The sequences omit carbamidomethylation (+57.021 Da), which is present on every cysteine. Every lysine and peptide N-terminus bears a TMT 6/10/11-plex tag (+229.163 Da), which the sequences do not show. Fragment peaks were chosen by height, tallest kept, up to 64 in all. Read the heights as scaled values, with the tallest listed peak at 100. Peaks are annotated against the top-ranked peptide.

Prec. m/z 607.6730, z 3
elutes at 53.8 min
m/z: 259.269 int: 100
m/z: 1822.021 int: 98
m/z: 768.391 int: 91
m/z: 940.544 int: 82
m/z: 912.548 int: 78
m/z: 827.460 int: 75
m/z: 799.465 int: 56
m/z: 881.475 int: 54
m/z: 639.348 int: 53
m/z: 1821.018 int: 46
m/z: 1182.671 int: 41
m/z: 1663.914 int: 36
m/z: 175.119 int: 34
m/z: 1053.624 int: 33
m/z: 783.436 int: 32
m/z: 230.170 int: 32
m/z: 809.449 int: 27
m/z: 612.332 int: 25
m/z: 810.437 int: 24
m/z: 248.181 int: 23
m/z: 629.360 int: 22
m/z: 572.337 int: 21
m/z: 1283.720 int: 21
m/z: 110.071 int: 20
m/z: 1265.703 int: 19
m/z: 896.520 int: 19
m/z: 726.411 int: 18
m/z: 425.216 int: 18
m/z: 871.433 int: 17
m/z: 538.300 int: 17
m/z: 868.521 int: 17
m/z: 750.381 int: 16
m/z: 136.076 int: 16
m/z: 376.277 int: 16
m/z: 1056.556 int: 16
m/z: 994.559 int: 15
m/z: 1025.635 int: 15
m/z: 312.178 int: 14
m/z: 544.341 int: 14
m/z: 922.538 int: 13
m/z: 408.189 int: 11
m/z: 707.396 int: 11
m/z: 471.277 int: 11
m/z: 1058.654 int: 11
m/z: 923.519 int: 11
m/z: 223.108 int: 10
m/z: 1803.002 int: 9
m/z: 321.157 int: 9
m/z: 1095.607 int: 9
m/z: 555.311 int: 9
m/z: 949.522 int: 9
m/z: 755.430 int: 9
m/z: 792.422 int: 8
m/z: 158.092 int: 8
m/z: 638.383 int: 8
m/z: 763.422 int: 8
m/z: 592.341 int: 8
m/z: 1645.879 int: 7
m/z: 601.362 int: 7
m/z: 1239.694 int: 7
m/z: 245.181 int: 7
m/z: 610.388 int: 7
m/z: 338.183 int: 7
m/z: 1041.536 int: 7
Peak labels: y1 (175.119); y2 (338.183); y3 (425.216); y4 (538.300); y5 (639.348); y6 (768.391); y7 (881.475); y8 (994.559); y9 (1095.607); b3 (572.337); b4 (629.360); b5 (726.411); b6 (827.460); b7 (940.544); b8 (1053.624); b9 (1182.671); b10 (1283.720); y1-NH3 (158.092); y2-NH3 (321.157); y3-NH3 (408.189); y6-H2O (750.381); b3-NH3 (555.311); b4-NH3 (612.332); b6-H2O (809.449); b6-NH3 (810.437); b7-H2O (922.538); b7-NH3 (923.519); b10-H2O (1265.703); a3 (544.341); a4 (601.362); a6 (799.465); a7 (912.548); a8 (1025.635); parent (1821.018); Imm-Y (136.076); whole tag (230.170); parent isotope (1822.021)
Top candidate: RGEGPTLIETISYR
Conf.: 99%
Other candidates: none in contention
PTMs: only the fixed ones
Calculated mass: 1819.9995 Da
Precursor error: -1.3 ppm
Matched intensity: 72%
From protein: 2-oxoisovalerate dehydrogenase subunit alpha (bfmBAA, P37940)
Observed mass: 1819.997 Da
Order taken from the database: R1-E3

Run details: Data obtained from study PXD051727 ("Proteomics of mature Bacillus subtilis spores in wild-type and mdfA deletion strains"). The sample comes from Bacillus subtilis PY79. Proteins were cut into peptides with trypsin. What were the spectra measured on? Orbitrap Fusion.